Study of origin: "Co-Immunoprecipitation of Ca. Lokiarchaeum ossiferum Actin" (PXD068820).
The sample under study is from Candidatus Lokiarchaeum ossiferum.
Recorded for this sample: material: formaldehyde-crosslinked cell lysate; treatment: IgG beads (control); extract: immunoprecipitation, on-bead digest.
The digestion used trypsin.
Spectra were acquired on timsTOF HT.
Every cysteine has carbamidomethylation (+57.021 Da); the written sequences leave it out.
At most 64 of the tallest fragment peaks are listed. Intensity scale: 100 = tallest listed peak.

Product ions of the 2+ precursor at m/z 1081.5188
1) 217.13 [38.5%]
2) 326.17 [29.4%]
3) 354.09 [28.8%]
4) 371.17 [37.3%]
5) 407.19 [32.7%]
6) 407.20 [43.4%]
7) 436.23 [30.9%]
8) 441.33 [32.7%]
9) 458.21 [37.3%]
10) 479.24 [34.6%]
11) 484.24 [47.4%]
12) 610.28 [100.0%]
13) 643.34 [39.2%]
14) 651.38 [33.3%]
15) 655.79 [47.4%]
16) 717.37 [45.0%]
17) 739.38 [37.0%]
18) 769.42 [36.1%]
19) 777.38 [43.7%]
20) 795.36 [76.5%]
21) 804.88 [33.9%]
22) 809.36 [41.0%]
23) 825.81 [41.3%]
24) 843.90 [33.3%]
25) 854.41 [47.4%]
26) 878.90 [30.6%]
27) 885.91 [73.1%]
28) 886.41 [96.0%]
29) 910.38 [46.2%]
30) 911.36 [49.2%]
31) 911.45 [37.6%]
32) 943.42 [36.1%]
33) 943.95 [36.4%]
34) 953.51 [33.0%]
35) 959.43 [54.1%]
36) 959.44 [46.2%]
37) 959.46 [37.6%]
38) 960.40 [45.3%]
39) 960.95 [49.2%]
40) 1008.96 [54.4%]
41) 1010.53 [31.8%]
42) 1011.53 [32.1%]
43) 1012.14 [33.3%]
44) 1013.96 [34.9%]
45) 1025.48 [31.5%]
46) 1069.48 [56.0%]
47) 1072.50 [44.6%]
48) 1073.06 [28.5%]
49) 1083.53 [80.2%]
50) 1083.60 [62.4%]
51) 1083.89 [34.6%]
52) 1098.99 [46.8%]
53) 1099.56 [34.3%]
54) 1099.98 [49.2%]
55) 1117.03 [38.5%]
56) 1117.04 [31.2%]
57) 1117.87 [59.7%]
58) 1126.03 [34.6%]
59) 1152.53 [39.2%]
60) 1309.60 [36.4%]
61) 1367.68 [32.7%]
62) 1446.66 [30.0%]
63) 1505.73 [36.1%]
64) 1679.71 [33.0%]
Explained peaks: 217.13 [a(2)], 326.17 [internal PVE], 407.20 [y(3)], 717.37 [b(6)], 777.38 [b(13) 2+], 795.36 [y(6)], 885.91 [y(15) 2+], 886.41 [y(15) 2+ isotope], 910.38 [y(7)], 911.45 [b(8)], 943.95 [b(16) 2+], 959.44 [y(16) 2+], 1010.53 [b(9)], 1011.53 [b(9) isotope], 1072.50 [precursor-H2O 2+], 1152.53 [y(9)], 1367.68 [b(12)]
Candidate sequences:
  LMFPVEHGVIEDWMAMEK (99%)
PTMs: none | Formula: C98H148N22O27S3 | Explained intensity: 29% | Bonds covered: 10 of 17 | Organism: Candidatus Lokiarchaeum | Neutral mass: 2161.023 Da